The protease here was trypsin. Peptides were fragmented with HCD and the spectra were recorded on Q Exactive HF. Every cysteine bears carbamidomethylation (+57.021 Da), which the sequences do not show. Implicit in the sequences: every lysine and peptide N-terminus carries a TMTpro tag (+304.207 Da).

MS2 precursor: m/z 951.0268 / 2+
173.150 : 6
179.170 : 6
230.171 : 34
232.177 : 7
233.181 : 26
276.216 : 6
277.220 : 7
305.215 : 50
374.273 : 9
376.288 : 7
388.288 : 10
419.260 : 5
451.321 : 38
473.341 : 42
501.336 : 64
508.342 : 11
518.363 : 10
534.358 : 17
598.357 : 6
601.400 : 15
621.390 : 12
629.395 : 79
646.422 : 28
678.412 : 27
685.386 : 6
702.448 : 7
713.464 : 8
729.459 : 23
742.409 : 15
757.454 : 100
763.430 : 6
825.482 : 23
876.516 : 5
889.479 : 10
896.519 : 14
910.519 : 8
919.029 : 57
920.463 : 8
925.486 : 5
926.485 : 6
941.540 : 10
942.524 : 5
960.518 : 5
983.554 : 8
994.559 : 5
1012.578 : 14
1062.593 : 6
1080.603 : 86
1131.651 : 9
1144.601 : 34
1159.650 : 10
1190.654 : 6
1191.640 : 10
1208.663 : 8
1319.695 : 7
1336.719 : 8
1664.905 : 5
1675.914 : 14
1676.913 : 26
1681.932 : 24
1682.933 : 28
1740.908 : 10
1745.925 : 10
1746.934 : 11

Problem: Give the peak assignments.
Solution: y1 +K 451.321, y2 +M[Oxidation] 598.357, y3 +S 685.386, y4 +G 742.409, y5 +F 889.479, y6 +A 960.518, y8 +PS 1144.601, b2 +PV 501.336, b3 +Q 629.395, b4 +Q 757.454, b6 +PS 941.540, b7 +A 1012.578, b8 +F 1159.650, y2-CH4SO 534.358, y3-CH4SO 621.390, y4-CH4SO 678.412, y5-CH4SO 825.482, y6-CH4SO 896.519, y7-CH4SO 983.554, y8-CH4SO 1080.603, y9-CH4SO 1208.663, y10-CH4SO 1336.719, b7-H2O 994.559, a1 374.273, a2 473.341, a3 601.400, a4 729.459, a8 1131.651, precursor-CH4SO²⁺ 919.029, tag ion 305.215

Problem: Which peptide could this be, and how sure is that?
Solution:
* PVQQPSAFGSM[Oxidation]K: near certain

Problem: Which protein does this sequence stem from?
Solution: Glycogen synthase kinase-3 beta (GSK3B, P49841), residues 16 to 27.

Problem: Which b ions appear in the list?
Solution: b2, b3, b4, b6, b7 and b8.